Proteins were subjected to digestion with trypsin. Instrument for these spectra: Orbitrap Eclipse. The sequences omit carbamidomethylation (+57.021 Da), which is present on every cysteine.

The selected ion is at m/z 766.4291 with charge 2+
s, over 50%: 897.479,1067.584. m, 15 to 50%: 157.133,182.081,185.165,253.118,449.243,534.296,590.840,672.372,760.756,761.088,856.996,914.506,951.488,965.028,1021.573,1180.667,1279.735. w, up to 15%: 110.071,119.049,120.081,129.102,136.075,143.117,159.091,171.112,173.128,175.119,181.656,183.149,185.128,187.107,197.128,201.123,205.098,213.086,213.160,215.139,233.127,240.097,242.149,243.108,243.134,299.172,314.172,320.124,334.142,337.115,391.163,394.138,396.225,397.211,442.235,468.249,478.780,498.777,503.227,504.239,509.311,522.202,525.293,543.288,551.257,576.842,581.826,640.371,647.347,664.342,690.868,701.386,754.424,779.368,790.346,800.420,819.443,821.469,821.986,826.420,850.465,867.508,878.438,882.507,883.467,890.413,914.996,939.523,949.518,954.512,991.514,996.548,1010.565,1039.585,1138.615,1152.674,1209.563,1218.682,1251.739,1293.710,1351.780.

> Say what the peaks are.
* 136.075 = imm(Y)
* 157.133 = a2+
* 182.081 = y1+
* 185.128 = b2+
* 253.118 = y2+
* 299.172 = internal LGQ
* 314.172 = b3+
* 396.225 = internal PLGQ
* 397.211 = b4-H2O+
* 509.311 = internal PLGQL
* 525.293 = b10-H2O++
* 534.296 = b10++
* 581.826 = b11-H2O++
* 590.840 = b11++
* 640.371 = b12++
* 672.372 = b6+
* 882.507 = b8+
* 939.523 = b9+
* 1039.585 = a10+
* 1067.584 = b10+
* 1152.674 = a11+
* 1180.667 = b11+
* 1218.682 = y11+
* 1251.739 = a12+
* 1279.735 = b12+

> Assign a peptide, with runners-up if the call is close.
ALETTRPLGQLVAY (99%)

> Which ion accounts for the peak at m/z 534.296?
It is b10++ at m/z 534.296: the first 10 residues (ALETTRPLGQ), charge 2+.

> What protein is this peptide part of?
Conserved protein (Rv3311, O53362), residues 372 to 385.

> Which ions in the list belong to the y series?
y1, y2 and y11.